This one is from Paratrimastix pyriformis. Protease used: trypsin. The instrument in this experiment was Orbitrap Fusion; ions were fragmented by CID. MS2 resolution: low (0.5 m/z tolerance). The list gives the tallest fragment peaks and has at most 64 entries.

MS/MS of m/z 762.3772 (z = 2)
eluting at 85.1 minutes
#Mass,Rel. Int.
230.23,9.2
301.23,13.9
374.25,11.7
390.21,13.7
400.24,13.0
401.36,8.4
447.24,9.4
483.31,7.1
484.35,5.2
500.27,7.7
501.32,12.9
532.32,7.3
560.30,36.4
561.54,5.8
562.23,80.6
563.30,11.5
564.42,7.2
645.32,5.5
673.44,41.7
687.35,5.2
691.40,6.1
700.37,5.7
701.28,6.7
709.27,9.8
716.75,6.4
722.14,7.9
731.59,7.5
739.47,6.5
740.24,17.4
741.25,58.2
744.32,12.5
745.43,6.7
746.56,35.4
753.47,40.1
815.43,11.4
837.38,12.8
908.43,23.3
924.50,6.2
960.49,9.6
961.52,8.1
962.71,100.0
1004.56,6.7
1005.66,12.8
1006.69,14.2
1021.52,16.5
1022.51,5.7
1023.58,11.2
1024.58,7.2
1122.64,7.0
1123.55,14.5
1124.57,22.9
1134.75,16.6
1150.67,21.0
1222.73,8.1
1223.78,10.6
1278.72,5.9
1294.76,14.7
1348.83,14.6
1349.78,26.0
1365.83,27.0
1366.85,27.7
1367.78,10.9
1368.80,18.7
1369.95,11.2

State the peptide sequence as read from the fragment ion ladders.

In neutral form, the 2+ precursor at m/z 762.3772 has a mass of 1522.740 Da.

y ladder as read from the C-terminus, with water plus a proton (19.018) as the base:
y? 374.25: +355.23 = an unassigned stretch
y? 687.35: +313.10 = an unassigned stretch
y? 815.43: +128.08 = a gap that fits Q, or A + G (order open)
y? 962.71: +147.28 = F
y? 1134.75: +172.04 = a gap that fits A + T, or D + G (order open)
Remainder from the last y ion to MH+: 389.00 = C(+57.02) with the terminal +229.16

Stepping through the b ions from the N-terminus, beginning from a proton (1.007):
b1 390.21: +389.20 = C(+57.02) with the terminal +229.16
b2 447.24: +57.03 = G
b3 562.23: +114.99 = D
b4 709.27: +147.04 = F
b? 837.38: +128.11 = a gap that fits Q, or A + G (order open)
b? 908.43: +71.05 = A
b? 1021.52: +113.09 = L/I
b? 1150.67: +129.15 = E
b? 1278.72: +128.05 = Q
b? 1349.78: +71.06 = A
From the last b ion to the whole peptide (MH+, less water): 155.96 = R

Partial sequence: (tmt)-C(cam)GDF[128.11]ALEQAR. Mass does not tell L from I, so L stands for either.

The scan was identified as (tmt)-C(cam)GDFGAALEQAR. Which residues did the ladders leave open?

128.11 = GA (calculated 128.059)
The whole peptide comes to 1522.740 Da, against 1522.740 measured.

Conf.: almost certain
Interpreted peaks:
374.25 → y3
390.21 → b1
447.24 → b2
562.23 → b3
563.30 → b3 13C
687.35 → y6
691.40 → b4-H2O
709.27 → b4
753.47 → precursor-H2O²⁺
815.43 → y8
837.38 → b6
908.43 → b7
962.71 → y9
1004.56 → b8-NH3
1021.52 → b8
1022.51 → b8 13C
1122.64 → a9
1134.75 → y11
1150.67 → b9
1278.72 → b10
1349.78 → b11